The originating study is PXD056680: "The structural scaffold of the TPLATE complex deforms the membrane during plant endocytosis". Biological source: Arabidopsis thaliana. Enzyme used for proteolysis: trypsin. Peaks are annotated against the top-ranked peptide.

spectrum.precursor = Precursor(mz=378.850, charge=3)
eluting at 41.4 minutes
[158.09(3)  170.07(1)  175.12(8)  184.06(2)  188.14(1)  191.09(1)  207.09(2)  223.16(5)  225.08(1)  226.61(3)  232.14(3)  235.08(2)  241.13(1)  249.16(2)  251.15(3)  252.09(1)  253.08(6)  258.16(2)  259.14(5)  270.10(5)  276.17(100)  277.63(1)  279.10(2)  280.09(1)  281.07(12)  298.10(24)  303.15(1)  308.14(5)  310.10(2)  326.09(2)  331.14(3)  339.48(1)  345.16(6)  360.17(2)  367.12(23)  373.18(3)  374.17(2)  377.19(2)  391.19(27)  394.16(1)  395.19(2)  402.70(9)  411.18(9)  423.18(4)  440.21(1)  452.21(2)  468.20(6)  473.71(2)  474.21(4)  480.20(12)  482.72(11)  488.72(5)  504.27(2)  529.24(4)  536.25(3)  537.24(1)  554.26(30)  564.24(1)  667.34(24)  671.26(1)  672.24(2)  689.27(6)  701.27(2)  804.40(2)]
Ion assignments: y1 +R 175.12, y2 +T 276.17, y3 +D 391.19, y4 +Y 554.26, y4²⁺ 277.63, y5 +I 667.34, y6 +H 804.40, y6²⁺ 402.70, y7²⁺ +C(+57.02) 482.72, b2 +(+57.02)-LC(+57.02) 331.14, b3 +H 468.20, y1-NH3 158.09, y2-H2O 258.16, y2-NH3 259.14, y3-H2O 373.18, y3-NH3 374.17, y7-H2O²⁺ 473.71, y7-NH3²⁺ 474.21, a2 303.15, a3 440.21, internal-HI-CO 223.16, internal-HI 251.15, internal-C(+57.02)H-CO 270.10, internal-YD 279.10, internal-C(+57.02)H 298.10, internal-C(+57.02)HI 411.18, internal-HIYD 529.24
Peptide call: (+57.02)-LC(+57.02)HIYDTR (confidence 0.90)
Modified residues: carbamidomethylation on the N-terminus and carbamidomethylation on C2; Formula: C48H75N15O15S; Backbone bonds with an ion: 7 of 7; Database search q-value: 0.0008